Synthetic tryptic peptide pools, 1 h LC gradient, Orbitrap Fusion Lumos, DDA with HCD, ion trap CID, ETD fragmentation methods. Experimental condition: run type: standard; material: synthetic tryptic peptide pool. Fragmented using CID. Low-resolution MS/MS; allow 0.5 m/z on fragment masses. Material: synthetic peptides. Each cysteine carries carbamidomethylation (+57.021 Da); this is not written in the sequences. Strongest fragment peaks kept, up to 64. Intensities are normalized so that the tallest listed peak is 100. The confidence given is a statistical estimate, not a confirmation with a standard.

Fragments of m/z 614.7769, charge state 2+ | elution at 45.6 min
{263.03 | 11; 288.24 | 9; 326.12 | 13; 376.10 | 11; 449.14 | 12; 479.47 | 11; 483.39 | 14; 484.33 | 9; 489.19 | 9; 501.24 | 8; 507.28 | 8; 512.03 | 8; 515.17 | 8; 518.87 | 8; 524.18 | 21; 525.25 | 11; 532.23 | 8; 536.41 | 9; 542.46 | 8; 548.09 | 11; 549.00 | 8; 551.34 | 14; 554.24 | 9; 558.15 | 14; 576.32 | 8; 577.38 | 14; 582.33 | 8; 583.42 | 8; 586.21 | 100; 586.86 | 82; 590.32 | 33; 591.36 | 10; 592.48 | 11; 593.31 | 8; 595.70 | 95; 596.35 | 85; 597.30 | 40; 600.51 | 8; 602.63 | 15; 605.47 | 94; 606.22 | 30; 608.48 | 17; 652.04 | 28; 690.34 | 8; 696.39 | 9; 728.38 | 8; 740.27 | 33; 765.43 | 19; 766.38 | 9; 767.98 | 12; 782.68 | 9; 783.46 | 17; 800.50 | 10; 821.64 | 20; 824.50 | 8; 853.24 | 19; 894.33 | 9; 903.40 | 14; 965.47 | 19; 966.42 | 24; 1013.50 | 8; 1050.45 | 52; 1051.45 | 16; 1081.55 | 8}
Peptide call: FDLINHYFC
Confidence in the match: 0.99
Modifications: only the fixed ones
Chemical formula: C58H77N13O15S
Calculated mass: 1227.5383 Da
Mass error: +0.8 ppm
Intensity explained: 32%
Bond coverage: 6 of 8
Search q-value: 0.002
Cleavage: one end was not made by the enzyme
Order taken from the database: N5-Y7
Peak assignments: 326.12 y2, 740.27 y5, 853.24 y6, 966.42 y7, 1081.55 y8, 263.03 b2, 376.10 b3, 903.40 b7, 1050.45 b8, 532.23 y8-H2O²⁺, 586.21 b5-NH3, 489.19 y3 or b4, 605.47 prec-H2O²⁺, 1051.45 b8 13C